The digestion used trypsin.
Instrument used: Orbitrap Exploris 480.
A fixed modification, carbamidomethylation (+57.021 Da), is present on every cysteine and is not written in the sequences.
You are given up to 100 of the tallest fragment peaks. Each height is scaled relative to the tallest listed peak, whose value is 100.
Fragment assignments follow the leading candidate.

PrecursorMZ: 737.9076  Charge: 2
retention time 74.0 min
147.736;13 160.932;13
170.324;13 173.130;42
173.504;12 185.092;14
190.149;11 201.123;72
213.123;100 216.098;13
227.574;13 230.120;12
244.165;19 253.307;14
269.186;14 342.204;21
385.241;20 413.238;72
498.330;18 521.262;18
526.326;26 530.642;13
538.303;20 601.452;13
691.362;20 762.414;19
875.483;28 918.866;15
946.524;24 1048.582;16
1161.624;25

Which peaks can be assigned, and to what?
173.130 [a2], 201.123 [b2], 521.262 [y5], 691.362 [y7], 762.414 [y8], 875.483 [y9], 946.524 [y10], 1161.624 [y12]

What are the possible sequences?
SLLNTALAAVTTDGK
Probability correct: 99%
Other contenders: n/a

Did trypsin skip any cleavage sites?
No, none.

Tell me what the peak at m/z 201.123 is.
m/z 201.123 is identified as b2, representing the first 2 residues (SL), charge 1+.

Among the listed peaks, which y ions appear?
y5, y7, y8, y9, y10 and y12.

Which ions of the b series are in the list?
b2.